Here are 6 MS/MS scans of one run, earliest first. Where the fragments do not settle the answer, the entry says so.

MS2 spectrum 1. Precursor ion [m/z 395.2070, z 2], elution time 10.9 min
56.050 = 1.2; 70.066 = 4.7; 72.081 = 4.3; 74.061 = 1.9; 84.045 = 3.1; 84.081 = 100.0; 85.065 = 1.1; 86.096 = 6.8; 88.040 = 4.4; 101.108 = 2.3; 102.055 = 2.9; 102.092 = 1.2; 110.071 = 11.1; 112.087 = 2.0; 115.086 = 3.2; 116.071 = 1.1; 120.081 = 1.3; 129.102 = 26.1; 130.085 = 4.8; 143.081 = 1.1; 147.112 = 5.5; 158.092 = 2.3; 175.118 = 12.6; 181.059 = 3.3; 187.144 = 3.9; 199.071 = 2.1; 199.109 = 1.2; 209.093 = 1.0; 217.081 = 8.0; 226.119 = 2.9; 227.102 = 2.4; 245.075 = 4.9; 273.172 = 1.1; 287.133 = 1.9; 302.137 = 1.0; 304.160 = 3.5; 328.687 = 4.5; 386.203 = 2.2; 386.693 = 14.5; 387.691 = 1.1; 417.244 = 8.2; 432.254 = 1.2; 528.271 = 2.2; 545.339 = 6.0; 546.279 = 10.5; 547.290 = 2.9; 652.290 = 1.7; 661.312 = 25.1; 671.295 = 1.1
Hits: {"KDPSNTK": "moderate"}
Matched peaks: y1 (147.112); y5 (546.279); y6 (661.312); y1-H2O (129.102); y1-NH3 (130.085); y5-H2O (528.271); b2-H2O (226.119); b2-NH3 (227.102); a1 (101.108); parent-H2O²⁺ (386.203); parent-NH3²⁺ (386.693); immonium P (70.066); immonium T (74.061); immonium K-NH3 (84.081); immonium D (88.040)

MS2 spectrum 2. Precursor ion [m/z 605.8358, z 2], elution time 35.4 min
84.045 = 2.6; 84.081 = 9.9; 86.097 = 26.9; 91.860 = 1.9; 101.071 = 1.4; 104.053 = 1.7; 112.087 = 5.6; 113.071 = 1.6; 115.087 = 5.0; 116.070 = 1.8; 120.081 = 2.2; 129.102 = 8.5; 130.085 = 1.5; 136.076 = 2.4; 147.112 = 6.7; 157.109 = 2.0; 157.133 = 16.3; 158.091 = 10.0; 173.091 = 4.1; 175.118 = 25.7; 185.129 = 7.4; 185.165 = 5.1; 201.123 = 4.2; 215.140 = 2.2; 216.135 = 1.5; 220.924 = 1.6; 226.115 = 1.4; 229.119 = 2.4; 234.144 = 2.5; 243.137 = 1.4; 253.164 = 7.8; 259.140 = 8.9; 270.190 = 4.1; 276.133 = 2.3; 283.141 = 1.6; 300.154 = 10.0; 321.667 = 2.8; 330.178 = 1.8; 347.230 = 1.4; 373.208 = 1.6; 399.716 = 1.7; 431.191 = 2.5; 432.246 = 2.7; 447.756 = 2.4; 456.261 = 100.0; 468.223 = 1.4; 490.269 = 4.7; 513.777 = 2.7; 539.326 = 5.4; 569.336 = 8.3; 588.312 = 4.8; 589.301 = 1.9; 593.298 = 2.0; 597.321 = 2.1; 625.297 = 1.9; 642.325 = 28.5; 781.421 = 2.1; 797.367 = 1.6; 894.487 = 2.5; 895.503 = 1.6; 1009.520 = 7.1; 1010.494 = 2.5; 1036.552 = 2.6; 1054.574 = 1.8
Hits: {"ALDLRPGQGQR": "moderate"}
Matched peaks: y1 (175.118); y6 (642.325); y6²⁺ (321.667); y7²⁺ (399.716); y8²⁺ (456.261); y9²⁺ (513.777); b2 (185.129); b3 (300.154); b5 (569.336); b10 (1036.552); y1-H2O (157.109); y1-NH3 (158.091); y6-NH3 (625.297); y8-NH3 (894.487); y8-NH3²⁺ (447.756); y9-NH3 (1009.520); a2 (157.133); parent-NH3²⁺ (597.321); internal-LD-CO (201.123); internal-LD (229.119); internal-LR (270.190); internal-PGQ (283.141); immonium Q-NH3 (84.045); immonium L/I (86.097); immonium Q (101.071); immonium R-NH3 (112.087)

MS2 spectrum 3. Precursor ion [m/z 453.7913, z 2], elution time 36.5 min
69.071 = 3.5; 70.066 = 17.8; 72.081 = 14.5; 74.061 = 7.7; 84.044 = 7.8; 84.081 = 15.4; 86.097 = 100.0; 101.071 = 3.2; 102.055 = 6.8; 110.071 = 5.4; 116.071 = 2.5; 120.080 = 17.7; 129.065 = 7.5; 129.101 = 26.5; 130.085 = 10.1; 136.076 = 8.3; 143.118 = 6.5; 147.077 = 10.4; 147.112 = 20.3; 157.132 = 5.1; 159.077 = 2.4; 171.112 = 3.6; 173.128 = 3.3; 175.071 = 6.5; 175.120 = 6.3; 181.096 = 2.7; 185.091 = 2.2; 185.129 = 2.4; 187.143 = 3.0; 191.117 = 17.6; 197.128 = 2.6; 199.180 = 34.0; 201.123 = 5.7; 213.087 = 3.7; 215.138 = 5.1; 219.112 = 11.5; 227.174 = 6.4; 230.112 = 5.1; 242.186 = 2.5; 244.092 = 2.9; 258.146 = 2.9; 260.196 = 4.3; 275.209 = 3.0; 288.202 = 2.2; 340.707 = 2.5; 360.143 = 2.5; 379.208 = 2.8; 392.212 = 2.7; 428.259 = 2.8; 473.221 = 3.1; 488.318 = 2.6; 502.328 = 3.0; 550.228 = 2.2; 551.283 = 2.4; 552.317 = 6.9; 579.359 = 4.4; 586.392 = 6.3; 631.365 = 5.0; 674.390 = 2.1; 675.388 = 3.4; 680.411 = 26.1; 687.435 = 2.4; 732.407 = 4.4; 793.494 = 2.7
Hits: {"IITYIRK": "very low"}
Matched peaks: y1 (147.112); y4 (579.359); y5 (680.411); y5²⁺ (340.707); y6 (793.494); b2 (227.174); y1-H2O (129.101); y1-NH3 (130.085); a2 (199.180); internal-IT-CO (187.143); internal-IT-H2O (197.128); internal-IT (215.138); immonium T (74.061); immonium K-NH3 (84.081); immonium L/I (86.097); immonium Y (136.076)

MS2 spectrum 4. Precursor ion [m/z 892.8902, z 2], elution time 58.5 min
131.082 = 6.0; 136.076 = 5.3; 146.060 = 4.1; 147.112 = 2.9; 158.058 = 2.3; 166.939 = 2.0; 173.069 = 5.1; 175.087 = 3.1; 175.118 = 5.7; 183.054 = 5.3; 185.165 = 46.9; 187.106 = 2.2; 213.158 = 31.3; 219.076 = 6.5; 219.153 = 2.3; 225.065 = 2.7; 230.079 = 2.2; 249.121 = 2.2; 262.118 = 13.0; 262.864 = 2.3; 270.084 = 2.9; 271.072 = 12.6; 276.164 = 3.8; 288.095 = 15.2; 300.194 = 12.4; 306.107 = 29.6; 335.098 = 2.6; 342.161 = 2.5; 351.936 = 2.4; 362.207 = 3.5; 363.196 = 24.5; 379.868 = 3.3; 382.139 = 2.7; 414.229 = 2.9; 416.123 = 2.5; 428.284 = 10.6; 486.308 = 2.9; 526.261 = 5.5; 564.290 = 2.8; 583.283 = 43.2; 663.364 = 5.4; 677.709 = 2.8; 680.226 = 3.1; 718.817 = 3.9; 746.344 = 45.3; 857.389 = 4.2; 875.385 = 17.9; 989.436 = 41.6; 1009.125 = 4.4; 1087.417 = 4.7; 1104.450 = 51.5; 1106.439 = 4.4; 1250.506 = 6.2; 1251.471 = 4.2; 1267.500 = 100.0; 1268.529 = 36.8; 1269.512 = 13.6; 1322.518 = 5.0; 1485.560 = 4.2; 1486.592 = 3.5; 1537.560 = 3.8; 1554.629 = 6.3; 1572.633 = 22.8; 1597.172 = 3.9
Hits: unassigned

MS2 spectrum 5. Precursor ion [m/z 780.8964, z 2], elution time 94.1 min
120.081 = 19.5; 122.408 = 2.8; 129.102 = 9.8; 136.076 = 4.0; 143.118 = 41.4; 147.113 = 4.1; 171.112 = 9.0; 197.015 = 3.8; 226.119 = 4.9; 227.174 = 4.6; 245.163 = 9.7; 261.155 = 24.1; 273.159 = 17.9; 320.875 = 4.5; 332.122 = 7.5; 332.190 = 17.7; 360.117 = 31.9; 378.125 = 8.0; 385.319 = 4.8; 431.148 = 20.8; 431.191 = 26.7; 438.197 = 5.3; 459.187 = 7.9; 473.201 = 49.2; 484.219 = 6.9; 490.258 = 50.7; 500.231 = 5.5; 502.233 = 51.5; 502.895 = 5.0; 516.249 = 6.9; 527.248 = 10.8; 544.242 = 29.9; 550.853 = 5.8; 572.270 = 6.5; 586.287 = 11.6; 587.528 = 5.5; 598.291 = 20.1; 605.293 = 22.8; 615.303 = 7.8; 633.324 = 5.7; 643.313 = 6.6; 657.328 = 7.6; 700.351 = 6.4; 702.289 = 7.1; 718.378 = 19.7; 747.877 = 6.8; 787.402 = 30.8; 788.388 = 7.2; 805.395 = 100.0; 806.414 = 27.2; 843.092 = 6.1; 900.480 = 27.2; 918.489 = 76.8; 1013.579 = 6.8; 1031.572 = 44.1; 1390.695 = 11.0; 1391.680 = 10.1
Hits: unassigned

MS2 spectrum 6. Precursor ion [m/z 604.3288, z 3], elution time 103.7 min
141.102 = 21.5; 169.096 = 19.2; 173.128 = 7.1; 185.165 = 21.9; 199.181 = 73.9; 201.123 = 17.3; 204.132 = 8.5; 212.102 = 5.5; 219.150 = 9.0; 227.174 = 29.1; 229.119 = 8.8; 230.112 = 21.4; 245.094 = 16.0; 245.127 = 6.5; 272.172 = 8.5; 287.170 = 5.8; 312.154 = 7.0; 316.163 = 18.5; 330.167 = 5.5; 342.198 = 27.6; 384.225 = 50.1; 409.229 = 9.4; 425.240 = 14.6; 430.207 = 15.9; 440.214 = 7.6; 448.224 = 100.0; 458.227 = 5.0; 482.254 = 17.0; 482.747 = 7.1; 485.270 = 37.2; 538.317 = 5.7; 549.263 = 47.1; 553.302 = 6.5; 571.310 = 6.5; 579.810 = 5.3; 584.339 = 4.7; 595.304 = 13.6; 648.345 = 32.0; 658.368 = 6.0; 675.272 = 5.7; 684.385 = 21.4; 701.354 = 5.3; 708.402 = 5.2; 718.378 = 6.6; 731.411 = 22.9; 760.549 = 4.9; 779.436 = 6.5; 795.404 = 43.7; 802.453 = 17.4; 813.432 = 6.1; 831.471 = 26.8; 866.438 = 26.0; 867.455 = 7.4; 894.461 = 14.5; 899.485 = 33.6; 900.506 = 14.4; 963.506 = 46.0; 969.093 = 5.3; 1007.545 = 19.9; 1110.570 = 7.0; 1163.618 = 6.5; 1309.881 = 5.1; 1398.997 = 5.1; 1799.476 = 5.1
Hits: unassigned

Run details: Origin (species): Saccharomyces cerevisiae. Recorded for this sample: strain: S288c (ATCC 204508); material: tryptic digest of whole cells with spiked-in protein digests; spike-in mixture: sample 1. The protease used was trypsin. Instrument: Q Exactive; fragmentation: HCD.